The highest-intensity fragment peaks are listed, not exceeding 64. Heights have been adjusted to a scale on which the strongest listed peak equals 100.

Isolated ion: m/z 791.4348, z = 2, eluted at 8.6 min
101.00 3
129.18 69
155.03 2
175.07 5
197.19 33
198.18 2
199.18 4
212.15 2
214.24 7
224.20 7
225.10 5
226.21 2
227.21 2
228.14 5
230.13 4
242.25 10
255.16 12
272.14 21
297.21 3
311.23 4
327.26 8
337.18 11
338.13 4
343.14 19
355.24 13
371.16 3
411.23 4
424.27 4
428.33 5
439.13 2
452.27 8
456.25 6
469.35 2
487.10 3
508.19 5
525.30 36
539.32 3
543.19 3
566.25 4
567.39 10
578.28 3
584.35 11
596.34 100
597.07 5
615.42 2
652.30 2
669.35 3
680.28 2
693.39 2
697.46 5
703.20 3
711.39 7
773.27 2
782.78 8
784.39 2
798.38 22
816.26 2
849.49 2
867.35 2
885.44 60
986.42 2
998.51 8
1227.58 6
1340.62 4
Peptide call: KILNDLSSDAPGVPR
Probability correct: 0.99
Alternatives: none close
Mods: none; Calculated mass: 1580.8522 Da; Mass error: +1.8 ppm; Explained intensity: 66%; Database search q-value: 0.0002; Measured neutral mass: 1580.855 Da; Stretches of unproven order: K1-I2
Peak identities: 596.34 = y6, 885.44 = y9, 525.30 = y5, 798.38 = y8, 272.14 = y2, 355.24 = b3, 255.16 = y2-NH3, 337.18 = b3-H2O, 584.35 = b5, 242.25 = b2, 567.39 = b5-NH3, 327.26 = a3, 998.51 = y10, 452.27 = b4-NH3, 224.20 = b2-H2O, 711.39 = y7, 214.24 = a2, 1227.58 = y12, 697.46 = b6, 428.33 = y4, 508.19 = y5-NH3, 175.07 = y1, 411.23 = y4-NH3, 1340.62 = y13, 566.25 = b5-H2O, 669.35 = a6, 371.16 = y3, 101.00 = a1, 578.28 = y6-H2O, 693.39 = y7-H2O, 986.42 = b9, 867.35 = y9-H2O, 469.35 = b4, 784.39 = b7

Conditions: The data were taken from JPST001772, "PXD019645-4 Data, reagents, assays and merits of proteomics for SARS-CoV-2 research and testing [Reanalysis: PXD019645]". Digestion of the proteins employed trypsin. Measured on Orbitrap Fusion Lumos. MS2 resolution: low (0.5 m/z tolerance).